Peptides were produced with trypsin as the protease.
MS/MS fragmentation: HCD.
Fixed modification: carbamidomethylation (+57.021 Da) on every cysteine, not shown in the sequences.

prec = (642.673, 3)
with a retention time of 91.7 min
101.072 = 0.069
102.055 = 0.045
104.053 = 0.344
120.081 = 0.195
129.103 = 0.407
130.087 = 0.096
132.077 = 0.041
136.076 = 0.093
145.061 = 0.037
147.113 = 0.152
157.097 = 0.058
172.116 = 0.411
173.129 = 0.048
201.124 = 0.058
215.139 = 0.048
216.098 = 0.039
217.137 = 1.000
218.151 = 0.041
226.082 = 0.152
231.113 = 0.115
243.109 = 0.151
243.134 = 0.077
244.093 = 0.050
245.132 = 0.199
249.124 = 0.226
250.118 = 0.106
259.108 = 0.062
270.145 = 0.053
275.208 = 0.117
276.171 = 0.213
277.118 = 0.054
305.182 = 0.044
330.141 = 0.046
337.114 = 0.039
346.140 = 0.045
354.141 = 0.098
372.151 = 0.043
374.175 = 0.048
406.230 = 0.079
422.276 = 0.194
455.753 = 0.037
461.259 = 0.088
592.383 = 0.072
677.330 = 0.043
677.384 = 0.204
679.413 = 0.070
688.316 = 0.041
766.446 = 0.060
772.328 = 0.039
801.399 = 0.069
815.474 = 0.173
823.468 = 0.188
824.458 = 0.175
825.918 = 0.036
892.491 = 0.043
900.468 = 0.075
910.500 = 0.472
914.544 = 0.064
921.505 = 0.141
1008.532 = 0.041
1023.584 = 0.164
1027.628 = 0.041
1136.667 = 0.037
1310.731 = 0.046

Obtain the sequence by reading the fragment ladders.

The precursor appears at m/z 642.673 with charge 3+; its neutral mass is 1924.997 Da.

y ladder (C-terminus first), start = water + proton (19.018):
y1 147.113: +128.095 = K
y2 275.208: +128.095 = K
y3 422.276: +147.068 = F
y5 592.383: +170.107 = a gap, perhaps A + V, or G + L/I
y6 679.413: +87.030 = S
y7 766.446: +87.033 = S
y8 823.468: +57.022 = G
y9 910.500: +87.032 = S
y10 1023.584: +113.084 = L/I
y11 1136.667: +113.083 = L/I
y13 1310.731: +174.064 = possibly S + S
Gap between the last y ion and the whole peptide (MH+): 615.27 = an unassigned stretch

We read the b series from the N-terminus, starting from a proton (1.007):
b2 245.132: +244.125 = a gap, perhaps F + P, or L/I + M
b3 374.175: +129.043 = E

From b 374.175, y 1310.731 and the neutral mass: 242.11 = a gap, perhaps N + Q

Reading, N- to C-terminus: (244.125 Da)E(242.11 Da)(174.064 Da)LLSGSS(170.107 Da)FKK (unresolved stretches are given as masses). Any L could be I.

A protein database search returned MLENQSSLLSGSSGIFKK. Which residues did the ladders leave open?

ML weighs 244.125, for the gap of 244.125.
NQ weighs 242.102, for the gap of 242.11.
SS weighs 174.064, for the gap of 174.064.
GI weighs 170.106, for the gap of 170.107.
Peptide mass: 1924.993 Da (calculated).

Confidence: 99%
Fragment ions:
* 147.11 = y1
* 275.21 = y2
* 422.28 = y3
* 592.38 = y5
* 679.41 = y6
* 766.45 = y7
* 823.47 = y8
* 910.50 = y9
* 455.75 = y9(2+)
* 1023.58 = y10
* 1136.67 = y11
* 1310.73 = y13
* 245.13 = b2
* 374.18 = b3
* 129.10 = y1-H2O
* 130.09 = y1-NH3
* 892.49 = y9-H2O
* 772.33 = b7-H2O
* 217.14 = a2
* 145.06 = int. SG
* 173.13 = int. SL-CO
* 201.12 = int. SL
* 215.14 = int. LE-CO
* 216.10 = int. QS
* 226.08 = int. EN-H2O
* 243.11 = int. NQ
* 243.13 = int. LE
* 244.09 = int. EN
* 276.17 = int. FK
* 330.14 = int. NQS
* 354.14 = int. ENQ-H2O
* 372.15 = int. ENQ
* 101.07 = imm. Q
* 102.06 = imm. E
* 104.05 = imm. M
* 120.08 = imm. F